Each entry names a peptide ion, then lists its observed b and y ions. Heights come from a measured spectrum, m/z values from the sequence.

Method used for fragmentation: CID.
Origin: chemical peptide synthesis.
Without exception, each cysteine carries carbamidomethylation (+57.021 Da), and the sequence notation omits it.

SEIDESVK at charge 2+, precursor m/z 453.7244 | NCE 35
217.082 45 b(2)
330.166 8 b(3)
333.213 3 y(3)
345.687 3 y(6)^2+
410.208 2 y(7)^2+
445.193 13 b(4)
462.256 3 y(4)
574.235 1 b(5)
577.283 27 y(5)
690.367 100 y(6)

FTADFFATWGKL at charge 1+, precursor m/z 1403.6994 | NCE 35
435.187 3 b(4)
503.298 14 y(4)
582.256 3 b(5)
604.345 39 y(5)
675.382 24 y(6)
729.324 9 b(6)
800.361 10 b(7)
822.451 26 y(7)
901.409 18 b(8)
969.519 100 y(8)
1084.546 21 y(9)
1087.488 44 b(9)
1144.510 23 b(10)
1155.583 17 y(10)
1256.631 6 y(11)
1272.605 48 b(11)

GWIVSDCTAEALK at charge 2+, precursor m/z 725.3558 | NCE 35
244.108 8 b(2)
260.197 4 y(2)
331.234 5 y(3)
357.192 8 b(3)
396.700 1 y(7)^2+
454.213 2 y(8)^2+
456.261 6 b(4)
460.277 6 y(4)
497.729 2 y(9)^2+
531.314 5 y(5)
543.293 5 b(5)
547.263 5 y(10)^2+
603.805 9 y(11)^2+
632.361 19 y(6)
658.320 9 b(6)
696.845 100 y(12)^2+
792.392 10 y(7)
818.350 21 b(7)
907.419 10 y(8)
919.398 4 b(8)
990.435 5 b(9)
994.451 20 y(9)
1093.519 12 y(10)
1119.478 4 b(10)
1190.515 5 b(11)
1206.604 4 y(11)
1303.599 12 b(12)

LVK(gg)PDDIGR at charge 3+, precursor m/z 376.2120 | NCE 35
173.116 6 y(3)^2+
175.119 2 y(1)
213.160 32 b(2)
228.152 12 b(3)^2+
230.629 7 y(4)^2+
232.140 75 y(2)
276.679 6 b(4)^2+
288.143 2 y(5)^2+
334.192 20 b(5)^2+
336.669 84 y(6)^2+
345.224 45 y(3)
391.706 11 b(6)^2+
448.248 20 b(7)^2+
455.298 28 b(3)
457.738 100 y(7)^2+
460.251 19 y(4)
507.272 28 y(8)^2+
575.278 4 y(5)
667.377 4 b(5)
672.331 5 y(6)
782.404 8 b(6)

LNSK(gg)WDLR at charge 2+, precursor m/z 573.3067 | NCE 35
175.119 6 y(1)
228.134 13 b(2)
288.203 100 y(2)
295.158 2 y(4)^2+
315.166 4 b(3)
403.230 18 y(3)
416.227 2 y(5)^2+
429.709 4 b(6)^2+
459.743 26 y(6)^2+
486.251 4 b(7)^2+
516.765 30 y(7)^2+
557.304 13 b(4)
589.309 34 y(4)
743.383 11 b(5)
831.447 12 y(5)
858.410 60 b(6)
918.479 42 y(6)
971.495 7 b(7)
1032.522 2 y(7)